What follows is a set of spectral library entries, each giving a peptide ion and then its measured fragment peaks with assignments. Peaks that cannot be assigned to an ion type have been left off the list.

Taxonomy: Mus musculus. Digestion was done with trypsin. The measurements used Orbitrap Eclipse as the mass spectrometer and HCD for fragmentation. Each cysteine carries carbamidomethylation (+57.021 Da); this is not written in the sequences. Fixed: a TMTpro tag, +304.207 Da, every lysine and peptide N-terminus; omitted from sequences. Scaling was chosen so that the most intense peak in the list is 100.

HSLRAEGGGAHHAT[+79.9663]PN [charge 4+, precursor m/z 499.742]
110.071 100 imm H
209.103 12 int. AH
213.087 17 y2-NH3
221.640 8 b1 2+
230.113 31 y2
275.125 6 int. HH
305.214 18 tag ion
442.273 6 b1
459.915 9 b11 3+
505.601 11 b12 3+
529.281 13 b13 3+
556.810 5 b8 2+
585.320 29 b9 2+
620.839 53 b10 2+
680.362 4 b11-H2O 2+
689.368 97 b11 2+
1212.674 11 a10
1240.669 23 b10
Probability: 99%

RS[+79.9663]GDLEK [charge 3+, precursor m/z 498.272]
231.161 18 b1 2+
265.672 16 b2-H3PO4 2+
305.214 75 tag ion
314.660 18 b2 2+
351.696 44 b4-H3PO4 2+
400.685 79 b4 2+
451.320 100 y1
465.614 97 precursor-H3PO4 3+
562.352 18 y2-H2O
580.363 41 y2
693.446 48 y3
Probability: 99%

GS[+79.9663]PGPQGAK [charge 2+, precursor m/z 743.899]
305.214 28 tag ion
362.236 11 b1
431.257 69 y6 2+
451.320 30 y1
522.357 10 y2
528.309 6 b3-H3PO4
579.378 23 y3
585.332 10 b4-H3PO4
683.309 7 b4
694.910 100 precursor-H3PO4 2+
804.490 27 y5
810.443 7 b6-H3PO4
861.511 12 y6
938.502 8 b8-H3PO4
958.564 55 y7
Probability: 99%

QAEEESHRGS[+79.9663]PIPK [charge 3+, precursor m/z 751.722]
110.071 4 imm H
305.214 14 tag ion
405.278 4 a1
433.273 15 b1
451.320 12 y1
504.310 4 b2
548.372 100 y2
633.352 7 b3
636.318 7 b8 2+
664.829 6 b9 2+
699.340 75 b10-H3PO4 2+
719.063 94 precursor-H3PO4 3+
747.866 4 b11-H3PO4 2+
758.509 27 y4
761.919 3 y11-H3PO4 2+
762.395 6 b4
804.408 6 b12-H3PO4 2+
861.952 6 y13-H3PO4 2+
884.552 4 y6-H3PO4
891.438 10 b5
978.467 4 b6
1397.671 7 b10-H3PO4
1607.806 4 b12-H3PO4
Probability: 99%